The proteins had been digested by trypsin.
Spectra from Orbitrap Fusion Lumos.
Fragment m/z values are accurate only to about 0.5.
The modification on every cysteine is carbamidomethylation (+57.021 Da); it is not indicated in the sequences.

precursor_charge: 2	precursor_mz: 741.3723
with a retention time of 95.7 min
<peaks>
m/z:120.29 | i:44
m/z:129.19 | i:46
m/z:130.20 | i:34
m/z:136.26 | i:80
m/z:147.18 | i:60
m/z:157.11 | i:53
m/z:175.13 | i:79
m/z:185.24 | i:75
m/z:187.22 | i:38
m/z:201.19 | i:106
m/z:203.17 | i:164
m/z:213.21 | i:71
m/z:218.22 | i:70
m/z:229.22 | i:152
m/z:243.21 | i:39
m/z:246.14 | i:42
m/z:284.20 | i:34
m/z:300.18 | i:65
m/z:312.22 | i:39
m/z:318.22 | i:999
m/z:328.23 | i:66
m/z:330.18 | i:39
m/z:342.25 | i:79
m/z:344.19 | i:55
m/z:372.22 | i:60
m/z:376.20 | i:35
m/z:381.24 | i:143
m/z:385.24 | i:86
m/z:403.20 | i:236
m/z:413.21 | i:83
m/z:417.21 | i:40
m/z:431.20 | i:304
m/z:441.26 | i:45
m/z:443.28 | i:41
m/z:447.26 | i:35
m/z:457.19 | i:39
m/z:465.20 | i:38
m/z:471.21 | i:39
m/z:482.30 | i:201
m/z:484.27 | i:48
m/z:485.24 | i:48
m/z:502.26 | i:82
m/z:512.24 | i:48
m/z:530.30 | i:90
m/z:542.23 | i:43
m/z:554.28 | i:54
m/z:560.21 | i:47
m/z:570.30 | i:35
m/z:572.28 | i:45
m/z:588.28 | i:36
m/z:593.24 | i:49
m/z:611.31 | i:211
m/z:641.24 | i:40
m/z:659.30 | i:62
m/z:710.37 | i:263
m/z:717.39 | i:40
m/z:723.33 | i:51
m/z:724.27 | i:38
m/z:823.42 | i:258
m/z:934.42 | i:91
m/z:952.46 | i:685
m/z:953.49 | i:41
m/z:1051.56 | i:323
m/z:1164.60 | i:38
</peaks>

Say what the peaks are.
129.19 y_1-H2O; 136.26 immonium Y; 147.18 y_1; 175.13 a_2; 201.19 y_2-NH3; 203.17 b_2; 218.22 y_2; 300.18 b_3-H2O; 318.22 b_3; 381.24 y_3; 403.20 a_4; 413.21 b_4-H2O; 431.20 b_4; 465.20 y_4-NH3; 482.30 y_4; 502.26 a_5; 512.24 b_5-H2O; 530.30 b_5; 593.24 y_5-H2O; 611.31 y_5; 641.24 b_6-H2O; 659.30 b_6; 710.37 y_6; 823.42 y_7; 934.42 y_8-H2O; 952.46 y_8; 953.49 y_8 13C; 1051.56 y_9; 1164.60 y_10

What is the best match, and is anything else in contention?
SDDLVELVETYAK
Match probability: 99%

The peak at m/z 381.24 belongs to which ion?
For m/z 381.24, the assignment is y_3: the last 3 residues (YAK), charge 1+.

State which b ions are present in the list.
b2, b3, b4, b5 and b6.

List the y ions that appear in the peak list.
y1, y2, y3, y4, y5, y6, y7, y8, y9 and y10.